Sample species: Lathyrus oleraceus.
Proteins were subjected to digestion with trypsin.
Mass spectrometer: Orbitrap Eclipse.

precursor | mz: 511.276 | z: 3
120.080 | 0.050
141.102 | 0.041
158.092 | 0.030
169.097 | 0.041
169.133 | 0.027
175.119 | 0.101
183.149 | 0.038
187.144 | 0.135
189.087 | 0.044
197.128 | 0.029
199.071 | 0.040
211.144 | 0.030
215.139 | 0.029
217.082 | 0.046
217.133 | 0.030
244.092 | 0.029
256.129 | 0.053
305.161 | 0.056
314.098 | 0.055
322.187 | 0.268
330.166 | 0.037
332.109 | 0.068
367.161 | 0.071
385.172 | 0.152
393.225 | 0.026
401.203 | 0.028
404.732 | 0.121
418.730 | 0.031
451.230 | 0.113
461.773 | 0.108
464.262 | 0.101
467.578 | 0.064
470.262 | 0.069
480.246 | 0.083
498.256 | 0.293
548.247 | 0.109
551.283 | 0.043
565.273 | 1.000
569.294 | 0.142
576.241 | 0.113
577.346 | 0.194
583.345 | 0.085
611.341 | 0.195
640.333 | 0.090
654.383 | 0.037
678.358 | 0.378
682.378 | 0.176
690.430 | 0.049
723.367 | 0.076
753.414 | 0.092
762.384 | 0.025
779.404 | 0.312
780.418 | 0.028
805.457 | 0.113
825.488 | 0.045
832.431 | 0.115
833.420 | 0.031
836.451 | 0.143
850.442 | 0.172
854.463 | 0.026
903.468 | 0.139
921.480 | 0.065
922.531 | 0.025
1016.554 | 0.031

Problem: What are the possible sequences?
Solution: LPASEIAATINEFR, probability 99%

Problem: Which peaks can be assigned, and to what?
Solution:
* 175.119 = y1 +R
* 322.187 = y2 +F
* 451.230 = y3 +E
* 565.273 = y4 +N
* 678.358 = y5 +I
* 779.404 = y6 +T
* 850.442 = y7 +A
* 921.480 = y8 +A
* 211.144 = b2 +LP
* 498.256 = b5 +ASE
* 611.341 = b6 +I
* 682.378 = b7 +A
* 753.414 = b8 +A
* 854.463 = b9 +T
* 158.092 = y1-NH3
* 305.161 = y2-NH3
* 548.247 = y4-NH3
* 762.384 = y6-NH3
* 832.431 = y7-H2O
* 833.420 = y7-NH3
* 903.468 = y8-H2O
* 1016.554 = y9-H2O
* 480.246 = b5-H2O
* 836.451 = b9-H2O
* 183.149 = a2
* 470.262 = a5
* 583.345 = a6
* 654.383 = a7
* 141.102 = internal PA-CO
* 169.097 = internal PA
* 187.144 = internal TI-CO
* 189.087 = internal SE-CO
* 197.128 = internal TI-H2O
* 199.071 = internal SE-H2O
* 215.139 = internal TI
* 217.082 = internal SE
* 244.092 = internal NE
* 256.129 = internal PAS
* 330.166 = internal SEI
* 385.172 = internal PASE
* 401.203 = internal ASEI
* 569.294 = internal PASEIA
* 120.080 = imm. F

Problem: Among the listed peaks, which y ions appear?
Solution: y1, y2, y3, y4, y5, y6, y7 and y8.

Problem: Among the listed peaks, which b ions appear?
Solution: b2, b5, b6, b7, b8 and b9.

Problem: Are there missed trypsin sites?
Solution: None present.